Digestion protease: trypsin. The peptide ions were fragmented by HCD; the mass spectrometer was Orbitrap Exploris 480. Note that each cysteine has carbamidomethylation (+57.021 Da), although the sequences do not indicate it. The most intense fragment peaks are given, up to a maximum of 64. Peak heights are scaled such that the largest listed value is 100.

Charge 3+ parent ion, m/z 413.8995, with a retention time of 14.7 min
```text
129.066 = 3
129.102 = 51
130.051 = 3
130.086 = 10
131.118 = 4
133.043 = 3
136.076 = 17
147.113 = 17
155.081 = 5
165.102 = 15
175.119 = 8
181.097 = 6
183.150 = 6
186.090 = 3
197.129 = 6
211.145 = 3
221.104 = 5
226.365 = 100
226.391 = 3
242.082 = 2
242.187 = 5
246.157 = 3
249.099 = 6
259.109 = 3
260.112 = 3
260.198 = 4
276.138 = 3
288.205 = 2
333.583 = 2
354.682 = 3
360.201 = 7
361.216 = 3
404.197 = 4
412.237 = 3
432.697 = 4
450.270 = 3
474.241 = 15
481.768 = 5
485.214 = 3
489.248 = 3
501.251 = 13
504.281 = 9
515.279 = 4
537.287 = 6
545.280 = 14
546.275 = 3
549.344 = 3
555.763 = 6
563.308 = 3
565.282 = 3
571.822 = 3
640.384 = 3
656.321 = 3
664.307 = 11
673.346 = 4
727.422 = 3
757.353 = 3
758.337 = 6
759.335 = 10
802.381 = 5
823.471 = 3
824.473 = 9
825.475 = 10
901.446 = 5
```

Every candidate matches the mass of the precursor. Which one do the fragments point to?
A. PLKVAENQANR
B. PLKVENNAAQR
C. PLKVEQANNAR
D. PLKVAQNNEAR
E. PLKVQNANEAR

Best fit: C
The b and y ions that match come to 7 for A, 7 for B, 11 for C, 8 for D and 8 for E.

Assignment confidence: 99%
Ions assigned:
175.119	y(1)
183.150	a(2)
211.145	b(2)
246.157	y(2)
360.201	y(3)
474.241	y(4)
515.279	y(9)^2
545.280	y(5)
549.344	b(5)-H2O
563.308	y(10)-NH3^2
571.822	y(10)^2
656.321	y(6)-NH3
673.346	y(6)
802.381	y(7)
901.446	y(8)